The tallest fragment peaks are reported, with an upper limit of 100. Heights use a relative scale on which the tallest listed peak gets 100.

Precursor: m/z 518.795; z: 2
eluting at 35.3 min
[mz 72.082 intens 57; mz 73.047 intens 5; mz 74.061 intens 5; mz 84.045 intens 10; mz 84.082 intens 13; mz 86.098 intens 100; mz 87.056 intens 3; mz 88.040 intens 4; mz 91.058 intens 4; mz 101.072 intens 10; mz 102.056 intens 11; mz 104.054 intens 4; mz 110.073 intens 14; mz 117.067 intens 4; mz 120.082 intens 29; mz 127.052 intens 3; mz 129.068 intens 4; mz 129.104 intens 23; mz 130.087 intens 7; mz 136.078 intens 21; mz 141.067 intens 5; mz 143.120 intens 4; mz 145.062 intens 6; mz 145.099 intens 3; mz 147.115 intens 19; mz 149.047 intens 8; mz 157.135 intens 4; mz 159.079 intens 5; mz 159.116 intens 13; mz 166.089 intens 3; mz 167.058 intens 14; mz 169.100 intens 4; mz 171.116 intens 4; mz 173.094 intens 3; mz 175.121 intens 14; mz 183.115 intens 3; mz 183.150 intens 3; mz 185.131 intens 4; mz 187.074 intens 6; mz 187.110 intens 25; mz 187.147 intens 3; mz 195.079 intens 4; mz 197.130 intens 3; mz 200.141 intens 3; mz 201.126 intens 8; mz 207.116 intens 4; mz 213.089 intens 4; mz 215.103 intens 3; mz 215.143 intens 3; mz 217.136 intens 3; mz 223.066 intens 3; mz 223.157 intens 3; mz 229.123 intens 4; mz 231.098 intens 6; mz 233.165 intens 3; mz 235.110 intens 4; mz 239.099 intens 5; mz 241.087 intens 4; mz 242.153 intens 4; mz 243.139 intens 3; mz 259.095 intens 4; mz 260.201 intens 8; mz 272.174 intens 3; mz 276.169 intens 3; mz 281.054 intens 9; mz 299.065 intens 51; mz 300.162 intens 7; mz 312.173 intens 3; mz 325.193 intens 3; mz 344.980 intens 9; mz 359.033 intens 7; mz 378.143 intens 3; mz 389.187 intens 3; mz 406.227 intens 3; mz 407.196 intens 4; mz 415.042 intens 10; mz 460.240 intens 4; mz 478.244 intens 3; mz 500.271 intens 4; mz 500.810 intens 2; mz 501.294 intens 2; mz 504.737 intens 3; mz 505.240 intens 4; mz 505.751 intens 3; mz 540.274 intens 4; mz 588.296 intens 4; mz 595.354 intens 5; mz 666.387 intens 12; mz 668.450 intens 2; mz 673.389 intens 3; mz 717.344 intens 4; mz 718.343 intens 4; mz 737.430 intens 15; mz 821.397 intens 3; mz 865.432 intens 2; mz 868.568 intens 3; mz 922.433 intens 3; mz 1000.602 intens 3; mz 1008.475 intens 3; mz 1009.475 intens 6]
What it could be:
1. ADLAAYTALK (prob. 0.85)
2. none of these (prob. 0.15)
Mods: none; Calculated monoisotopic mass: 1035.5601 Da; Protein: Laminin subunit alpha-5 (LAMA5, O15230); Residues: 2754-2763; Taxon: Homo sapiens; Measured neutral mass: 1035.575 Da; Specificity: one end was not made by the enzyme
Peaks accounted for: 147.115 (y1), 260.201 (y2), 595.354 (y5), 666.387 (y6), 737.430 (y7), 187.074 (b2), 300.162 (b3), 129.104 (y1-H2O), 130.087 (y1-NH3), 159.079 (a2), 407.196 (internal AAYT), 74.061 (Imm-T), 84.082 (Imm-K-NH3), 86.098 (Imm-L/I), 88.040 (Imm-D), 136.078 (Imm-Y)

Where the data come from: Origin (species): Homo sapiens. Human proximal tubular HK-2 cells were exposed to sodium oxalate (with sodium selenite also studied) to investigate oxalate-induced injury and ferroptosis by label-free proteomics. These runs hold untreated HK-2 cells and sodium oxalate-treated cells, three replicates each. Recorded for this sample: strain: HK-2; material: cells. Peptides were produced with trypsin as the protease. Mass spectrometer Q Exactive, fragmentation HCD.